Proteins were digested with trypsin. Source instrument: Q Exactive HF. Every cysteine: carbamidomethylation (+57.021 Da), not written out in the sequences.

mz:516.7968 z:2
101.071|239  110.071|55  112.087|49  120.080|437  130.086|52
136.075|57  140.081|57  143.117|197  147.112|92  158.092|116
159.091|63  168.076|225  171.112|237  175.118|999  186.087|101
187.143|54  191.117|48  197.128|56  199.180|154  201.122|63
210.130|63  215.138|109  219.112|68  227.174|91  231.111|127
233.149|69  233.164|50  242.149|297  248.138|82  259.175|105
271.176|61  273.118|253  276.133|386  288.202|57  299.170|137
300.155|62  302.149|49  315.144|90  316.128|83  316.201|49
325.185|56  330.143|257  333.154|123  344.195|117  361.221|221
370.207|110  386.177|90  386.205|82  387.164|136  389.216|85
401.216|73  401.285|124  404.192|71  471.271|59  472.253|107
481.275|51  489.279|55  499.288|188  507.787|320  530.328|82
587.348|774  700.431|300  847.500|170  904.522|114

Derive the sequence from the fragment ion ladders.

Taking the precursor at m/z 516.7968 with its charge of 2+, we get a neutral mass of 1031.579 Da.

y series | from C-terminus | start H2O + H+ (19.018):
y1 175.118: +156.100 = R
y2 288.202: +113.084 = L/I
y3 401.285: +113.083 = L/I
y4 530.328: +129.043 = E
y5 587.348: +57.020 = G
y6 700.431: +113.083 = L/I
y7 847.500: +147.069 = F
y8 904.522: +57.022 = G
Spacing between the final y ion and MH+: 128.06 = Q

The b-ion series, read from the N-terminus, with a start of 1.007 (one proton):
b2 186.087: +185.080 = tentatively A + N, or G + Q, order unknown
b3 333.154: +147.067 = F

Matched to QGFLGEILR, 1031.576 Da calc. The ladders do not distinguish L from I.

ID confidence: near certain
Peak identities:
175.118: y(1)
288.202: y(2)
401.285: y(3)
530.328: y(4)
587.348: y(5)
700.431: y(6)
847.500: y(7)
904.522: y(8)
186.087: b(2)
333.154: b(3)
271.176: y(2)-NH3
168.076: b(2)-H2O
315.144: b(3)-H2O
316.128: b(3)-NH3
101.071: a(1)
158.092: a(2)
507.787: parent-H2O 2+
143.117: internal LG-CO
171.112: internal LG
199.180: internal IL-CO
227.174: internal IL
300.155: internal LGE
112.087: Imm-R-NH3
120.080: Imm-F